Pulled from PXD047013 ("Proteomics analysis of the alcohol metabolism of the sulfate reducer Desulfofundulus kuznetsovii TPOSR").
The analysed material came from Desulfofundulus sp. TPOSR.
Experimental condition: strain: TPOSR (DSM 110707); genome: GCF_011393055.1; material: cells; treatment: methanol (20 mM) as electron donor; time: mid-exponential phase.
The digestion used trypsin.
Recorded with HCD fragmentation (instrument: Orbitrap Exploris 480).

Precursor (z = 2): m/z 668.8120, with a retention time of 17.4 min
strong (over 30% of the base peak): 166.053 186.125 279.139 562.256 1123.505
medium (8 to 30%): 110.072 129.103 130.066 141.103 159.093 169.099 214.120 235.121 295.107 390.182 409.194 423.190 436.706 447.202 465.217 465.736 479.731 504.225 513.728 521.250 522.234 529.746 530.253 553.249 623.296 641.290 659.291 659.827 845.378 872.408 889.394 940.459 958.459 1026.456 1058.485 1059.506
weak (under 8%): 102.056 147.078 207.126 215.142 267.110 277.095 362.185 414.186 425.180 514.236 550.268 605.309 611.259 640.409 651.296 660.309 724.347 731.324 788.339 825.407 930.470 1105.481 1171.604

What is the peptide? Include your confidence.
1) NVPHTGHEWLM[Oxidation] (prob. 0.99)

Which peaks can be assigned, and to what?
186.125 a2, 562.256 y9(2+), 1123.505 y9, 166.053 y1, 279.139 y2, 530.253 y9-CH4SO(2+), 1059.506 y9-CH4SO, 659.291 int(PHTGHE), 235.121 int(PH), 214.120 b2, 553.249 y9-H2O(2+), 889.394 y7, 513.728 y8(2+), 872.408 b8, 159.093 Imm-W, 110.072 Imm-H, 1026.456 y8, 1058.485 b9, 465.217 y3, 436.706 b8(2+), 529.746 b9(2+), 724.347 y6-CH4SO, 788.339 y6, 267.110 int(HE), 1105.481 y9-H2O, 215.142 y2-CH4SO, 102.056 Imm-E, 425.180 int(TGHE), 207.126 int(PH-CO), 731.324 y5

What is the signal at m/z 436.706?
The signal at m/z 436.706 corresponds to b8(2+), namely the first 8 residues (NVPHTGHE), charge 2+.

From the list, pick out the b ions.
b2, b8 and b9.

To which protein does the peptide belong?
sulfate adenylyltransferase (sat, A0A6N7IR22, Desulfofundulus thermobenzoicus), residues 196 to 206; number of other genes with the same peptide: 1.